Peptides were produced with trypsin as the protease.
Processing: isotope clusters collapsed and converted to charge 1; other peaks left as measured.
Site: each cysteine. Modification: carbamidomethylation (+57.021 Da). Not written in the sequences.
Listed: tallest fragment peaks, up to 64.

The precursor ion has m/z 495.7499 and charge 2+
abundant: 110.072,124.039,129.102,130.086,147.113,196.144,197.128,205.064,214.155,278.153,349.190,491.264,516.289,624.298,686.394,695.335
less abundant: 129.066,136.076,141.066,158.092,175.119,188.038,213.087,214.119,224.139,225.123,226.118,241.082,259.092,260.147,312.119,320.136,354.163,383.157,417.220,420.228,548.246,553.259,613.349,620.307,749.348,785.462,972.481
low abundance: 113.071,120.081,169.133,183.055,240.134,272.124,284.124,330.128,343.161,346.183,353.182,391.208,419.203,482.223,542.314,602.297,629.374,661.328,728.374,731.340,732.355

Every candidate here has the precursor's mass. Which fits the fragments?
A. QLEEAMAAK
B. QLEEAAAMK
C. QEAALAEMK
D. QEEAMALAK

B. Matched b and y ions per candidate: 5 for A, 7 for B, 2 for C and 1 for D.

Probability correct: 99%
Ions assigned: 129.102 = y1-H2O | 130.086 = y1-NH3 | 147.113 = y1 | 214.119 = AAA internal | 214.155 = a2 | 224.139 = b2-H2O | 225.123 = b2-NH3 | 272.124 = EAA internal | 278.153 = y2 | 312.119 = EEA-H2O internal | 330.128 = EEA internal | 343.161 = EAAA internal | 349.190 = y3 | 353.182 = b3-H2O | 354.163 = b3-NH3 | 420.228 = y4 | 482.223 = b4-H2O | 491.264 = y5 | 553.259 = b5-H2O | 602.297 = y6-H2O | 620.307 = y6 | 624.298 = b6-H2O | 695.335 = b7-H2O | 731.340 = y7-H2O | 749.348 = y7